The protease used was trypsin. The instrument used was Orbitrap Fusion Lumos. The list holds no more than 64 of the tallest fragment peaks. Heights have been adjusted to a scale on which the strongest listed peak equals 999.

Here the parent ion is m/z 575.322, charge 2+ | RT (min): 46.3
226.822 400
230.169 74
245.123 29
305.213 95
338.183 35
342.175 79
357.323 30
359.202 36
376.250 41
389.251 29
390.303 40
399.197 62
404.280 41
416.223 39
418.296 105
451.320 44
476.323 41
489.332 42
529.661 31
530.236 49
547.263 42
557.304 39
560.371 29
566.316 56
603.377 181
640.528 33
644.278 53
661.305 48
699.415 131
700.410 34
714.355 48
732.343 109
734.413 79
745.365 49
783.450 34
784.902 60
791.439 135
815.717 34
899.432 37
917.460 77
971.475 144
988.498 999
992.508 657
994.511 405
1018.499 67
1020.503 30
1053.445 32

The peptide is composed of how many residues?
8 amino acid residues.

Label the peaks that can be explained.
245.123 = y(2)-NH3, 305.213 = tag ion, 342.175 = y(3)-NH3, 359.202 = y(3), 390.303 = a(1), 399.197 = y(4)-NH3, 416.223 = y(4), 418.296 = b(1), 489.332 = b(2), 530.236 = y(5)-NH3, 547.263 = y(5), 566.316 = p-H2O++, 603.377 = b(3), 644.278 = y(6)-NH3, 661.305 = y(6), 732.343 = y(7), 734.413 = b(4), 791.439 = b(5)

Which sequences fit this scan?
(+304.21)-LANMGPSR [confident]

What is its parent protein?
Molybdopterin oxidoreductase, iron-sulfur binding subunit (hmoA, Q6MML9), residues 527 to 534.